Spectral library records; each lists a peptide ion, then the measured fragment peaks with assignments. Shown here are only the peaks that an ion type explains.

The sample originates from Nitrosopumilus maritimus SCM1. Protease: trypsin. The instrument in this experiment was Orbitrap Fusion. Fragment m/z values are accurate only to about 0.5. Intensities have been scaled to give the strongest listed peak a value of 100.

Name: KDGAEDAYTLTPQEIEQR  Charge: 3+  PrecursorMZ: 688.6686
226.1 | 19 = b2-H2O
244.2 | 20 = b2
344.2 | 14 = b7++ or a4
450.3 | 35 = y7++
476.3 | 18 = b9++
616.4 | 15 = b6
674.4 | 17 = y5
680.4 | 24 = y11-H2O++
802.4 | 16 = y6
850.4 | 19 = b8
899.5 | 100 = y7
900.6 | 64 = y7 iso1
951.5 | 28 = b9
1165.6 | 69 = b11
Match confidence: 0.99

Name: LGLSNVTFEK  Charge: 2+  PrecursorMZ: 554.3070
120.1 | 80 = F immonium
129.1 | 42 = y1-H2O
143.1 | 17 = a2
147.1 | 40 = y1
171.1 | 42 = b2
258.2 | 20 = y2-H2O
276.2 | 18 = y2
423.3 | 18 = y3
524.3 | 37 = y4
623.3 | 18 = y5
737.5 | 33 = y6
824.4 | 100 = y7
825.4 | 38 = y7 iso1
937.5 | 36 = y8
961.5 | 17 = b9
994.6 | 86 = y9
995.5 | 53 = y9 iso1
Match confidence: 0.99

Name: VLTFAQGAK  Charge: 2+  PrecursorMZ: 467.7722
120.2 | 47 = F immonium
129.2 | 9 = y1-H2O
147.1 | 10 = y1
185.2 | 87 = a2
213.2 | 30 = b2
275.2 | 16 = y3
314.2 | 6 = b3
385.3 | 7 = y4-H2O
386.3 | 9 = y4-NH3
403.3 | 10 = y4
409.3 | 9 = y8-H2O++
474.3 | 29 = y5
475.3 | 7 = y5 iso1
621.4 | 28 = y6
722.4 | 100 = y7
723.4 | 49 = y7 iso1
835.5 | 16 = y8
836.5 | 11 = y8 iso1
Match confidence: 0.99

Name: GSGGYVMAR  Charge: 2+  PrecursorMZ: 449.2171
117.2 | 20 = a2
127.1 | 8 = b2-H2O
136.2 | 100 = Y immonium
145.1 | 16 = b2
175.2 | 39 = y1
184.2 | 12 = b3-H2O
229.2 | 7 = y2-NH3
246.3 | 22 = y2
320.2 | 8 = y5++
360.3 | 7 = y3-NH3
377.3 | 60 = y3
378.3 | 11 = y3 iso1
440.3 | 12 = precursor-H2O++
476.3 | 85 = y4
477.3 | 20 = y4 iso1
639.4 | 26 = y5
640.4 | 12 = y5 iso1
652.3 | 7 = b7
696.4 | 28 = y6
697.4 | 10 = y6 iso1
753.4 | 57 = y7
754.4 | 28 = y7 iso1
Match confidence: 0.99

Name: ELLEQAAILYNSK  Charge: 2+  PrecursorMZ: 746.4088
129.1 | 17 = y1-H2O
215.2 | 70 = a2
225.2 | 19 = b2-H2O
243.2 | 100 = b2
338.2 | 26 = b3-H2O
348.2 | 31 = y3
356.2 | 21 = b3
485.3 | 14 = b4
495.3 | 14 = y9-H2O++
511.3 | 41 = y4
624.4 | 79 = y5
625.3 | 23 = y5 iso1
666.4 | 13 = b6-H2O
808.5 | 62 = y7
809.5 | 17 = y7 iso1
850.5 | 14 = b8-H2O
879.5 | 54 = y8
880.5 | 33 = y8 iso1
990.6 | 24 = y9-NH3
1007.6 | 54 = y9
1008.6 | 23 = y9 iso1
1136.7 | 46 = y10
1137.6 | 28 = y10 iso1
1249.8 | 21 = y11
Match confidence: 0.99